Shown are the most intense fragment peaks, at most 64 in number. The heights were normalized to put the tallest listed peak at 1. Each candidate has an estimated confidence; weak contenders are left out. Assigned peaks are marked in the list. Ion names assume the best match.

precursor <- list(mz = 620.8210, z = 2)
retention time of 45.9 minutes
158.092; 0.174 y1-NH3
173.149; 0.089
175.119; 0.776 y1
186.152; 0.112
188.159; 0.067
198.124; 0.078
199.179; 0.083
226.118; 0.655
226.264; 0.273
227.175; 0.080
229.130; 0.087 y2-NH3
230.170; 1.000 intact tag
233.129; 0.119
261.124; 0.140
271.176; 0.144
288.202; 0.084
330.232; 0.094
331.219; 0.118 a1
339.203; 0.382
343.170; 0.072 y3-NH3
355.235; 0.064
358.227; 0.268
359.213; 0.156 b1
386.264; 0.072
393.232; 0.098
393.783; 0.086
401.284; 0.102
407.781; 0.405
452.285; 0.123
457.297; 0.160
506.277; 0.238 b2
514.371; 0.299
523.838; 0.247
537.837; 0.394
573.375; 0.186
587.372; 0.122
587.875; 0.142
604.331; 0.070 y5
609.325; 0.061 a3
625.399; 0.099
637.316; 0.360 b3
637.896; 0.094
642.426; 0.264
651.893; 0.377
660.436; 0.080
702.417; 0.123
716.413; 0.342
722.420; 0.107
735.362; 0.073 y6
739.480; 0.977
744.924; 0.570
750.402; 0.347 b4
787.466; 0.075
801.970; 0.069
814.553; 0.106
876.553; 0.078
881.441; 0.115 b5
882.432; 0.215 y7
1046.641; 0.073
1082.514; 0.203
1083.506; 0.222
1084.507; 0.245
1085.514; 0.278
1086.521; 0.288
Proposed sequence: [TMT6plex]-EFMLMNAR
ID confidence: 99%
Chemical formula: C51[13C]4H90N13[15N]O14S2
Calculated mass: 1239.6307 Da
Bonds covered: 6 of 7
Protein match: Plasminogen receptor (KT) (PLGRKT, Q9HBL7)
Stretches of unproven order: N6-A7

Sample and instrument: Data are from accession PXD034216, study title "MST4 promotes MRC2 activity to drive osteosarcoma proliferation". Biological source: Homo sapiens. The sample: strain: SaOS-2; material: osteosarcoma cells; tmt mix: MST4 overexpression and empty vector control, three replicates each. The peptides come from proteins digested with trypsin. Spectra from Orbitrap Fusion, fragmentation method HCD.